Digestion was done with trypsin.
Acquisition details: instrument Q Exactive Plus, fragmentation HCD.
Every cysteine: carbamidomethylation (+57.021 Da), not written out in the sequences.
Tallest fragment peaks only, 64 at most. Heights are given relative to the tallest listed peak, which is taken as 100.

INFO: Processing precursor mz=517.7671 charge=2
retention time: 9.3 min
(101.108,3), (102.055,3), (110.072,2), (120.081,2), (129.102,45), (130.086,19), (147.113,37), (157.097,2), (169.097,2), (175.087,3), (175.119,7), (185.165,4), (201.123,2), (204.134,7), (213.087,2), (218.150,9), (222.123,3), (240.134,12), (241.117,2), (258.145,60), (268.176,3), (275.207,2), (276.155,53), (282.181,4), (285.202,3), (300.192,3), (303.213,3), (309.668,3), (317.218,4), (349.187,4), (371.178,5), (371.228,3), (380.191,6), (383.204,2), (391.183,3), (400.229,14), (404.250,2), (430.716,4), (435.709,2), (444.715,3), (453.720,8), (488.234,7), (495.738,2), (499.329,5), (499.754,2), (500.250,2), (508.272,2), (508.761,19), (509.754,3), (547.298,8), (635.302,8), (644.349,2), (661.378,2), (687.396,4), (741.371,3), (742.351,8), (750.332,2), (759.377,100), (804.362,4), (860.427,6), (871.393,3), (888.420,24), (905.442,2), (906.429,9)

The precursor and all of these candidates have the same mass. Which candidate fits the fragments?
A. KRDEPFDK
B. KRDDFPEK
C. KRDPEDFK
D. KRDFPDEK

The answer is D.

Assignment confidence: 99%
Fragment assignments: 759.377: b(6); 258.145: y(2)-H2O; 276.155: y(2); 129.102: y(1)-H2O; 147.113: y(1); 888.420: b(7); 508.761: precursor-H2O++; 130.086: y(1)-NH3; 400.229: b(3); 906.429: y(7); 547.298: b(4); 453.720: y(7)++; 635.302: y(5); 742.351: b(6)-NH3; 488.234: y(4); 380.191: b(6)++; 860.427: a(7); 391.183: y(3); 871.393: b(7)-NH3; 444.715: b(7)++; 741.371: b(6)-H2O; 102.055: immonium E; 268.176: b(2)-NH3; 285.202: b(2); 101.108: a(1); 120.081: immonium F; 213.087: int PD; 383.204: b(3)-NH3; 435.709: b(7)-H2O++; 750.332: y(6); 644.349: b(5)